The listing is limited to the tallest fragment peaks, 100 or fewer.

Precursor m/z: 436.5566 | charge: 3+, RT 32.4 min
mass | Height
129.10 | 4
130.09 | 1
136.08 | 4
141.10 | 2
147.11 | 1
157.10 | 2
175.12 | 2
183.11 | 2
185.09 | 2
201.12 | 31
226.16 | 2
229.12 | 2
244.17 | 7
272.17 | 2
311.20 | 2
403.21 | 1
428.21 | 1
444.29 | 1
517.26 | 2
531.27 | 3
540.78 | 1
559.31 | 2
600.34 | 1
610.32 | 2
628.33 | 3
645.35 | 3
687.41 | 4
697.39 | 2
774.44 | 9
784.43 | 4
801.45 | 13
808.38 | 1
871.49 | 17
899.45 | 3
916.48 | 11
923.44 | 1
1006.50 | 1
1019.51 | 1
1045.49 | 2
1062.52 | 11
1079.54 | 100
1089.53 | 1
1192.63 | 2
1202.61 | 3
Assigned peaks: y1+ = 175.12 | y2+ = 272.17 | y3+ = 403.21 | y4+ = 517.26 | y5+ = 645.35 | y6+ = 801.45 | y7+ = 916.48 | y8+ = 1079.54 | y9+ = 1192.63 | b2+ = 229.12 | y5-NH3+ = 628.33 | y6-NH3+ = 784.43 | y7-NH3+ = 899.45 | y8-NH3+ = 1062.52 | y8-H2O++ = 531.27 | a2+ = 201.12 | imm(Y) = 136.08
Top hit: DIYDRKNMPR
ID confidence: confident
Theoretical neutral mass: 1306.6452 Da | Precursor error: +2.1 ppm | Explained intensity: 72% | Organism: Homo sapiens | Residues whose order the peaks leave open: none

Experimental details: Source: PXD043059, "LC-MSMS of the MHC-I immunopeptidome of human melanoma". Sample: Homo sapiens. Conditions of this sample: extract: MHC class I immunoprecipitated peptides. Sample preparation did not include digestion with a protease. Acquisition was done on orbitrap.